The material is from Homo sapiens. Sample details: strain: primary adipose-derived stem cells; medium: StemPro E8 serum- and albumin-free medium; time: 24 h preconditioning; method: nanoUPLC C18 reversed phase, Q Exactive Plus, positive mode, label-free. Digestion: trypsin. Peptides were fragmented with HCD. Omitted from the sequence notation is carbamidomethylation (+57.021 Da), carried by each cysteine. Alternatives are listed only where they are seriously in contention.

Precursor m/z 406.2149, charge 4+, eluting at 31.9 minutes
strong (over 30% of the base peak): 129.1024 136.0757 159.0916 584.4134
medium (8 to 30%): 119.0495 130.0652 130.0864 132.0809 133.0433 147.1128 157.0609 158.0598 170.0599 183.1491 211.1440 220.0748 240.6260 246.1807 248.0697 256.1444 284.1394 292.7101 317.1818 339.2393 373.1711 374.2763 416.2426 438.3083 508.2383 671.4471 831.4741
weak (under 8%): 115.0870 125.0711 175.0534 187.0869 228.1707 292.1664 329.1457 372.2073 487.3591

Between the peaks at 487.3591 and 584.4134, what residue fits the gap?
The spacing comes out at 97.0543. That corresponds to proline (P), residue mass 97.0528.

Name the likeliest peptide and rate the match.
YKDTPWCSPIKVK (confidence 99%)

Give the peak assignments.
- 147.1128: y1+
- 246.1807: y2+
- 374.2763: y3+
- 487.3591: y4+
- 584.4134: y5+
- 292.7101: y5++
- 671.4471: y6+
- 831.4741: y7+
- 416.2426: y7++
- 372.2073: y9+++
- 292.1664: b2+
- 508.2383: b4+
- 129.1024: y1-H2O+
- 130.0864: y1-NH3+
- 228.1707: y2-H2O+
- 183.1491: int(PI-CO)
- 211.1440: int(PI)
- 220.0748: int(CS-CO)
- 248.0697: int(CS)
- 256.1444: int(PW-CO)
- 284.1394: int(PW)
- 339.2393: int(PIK)
- 438.3083: int(PIKV)
- 133.0433: Imm-C(cam)
- 136.0757: Imm-Y
- 159.0916: Imm-W

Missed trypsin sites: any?
2 left uncut: after K2 and K11.

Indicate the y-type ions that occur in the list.
y1, y2, y3, y4, y5, y6, y7 and y9.

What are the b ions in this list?
b2 and b4.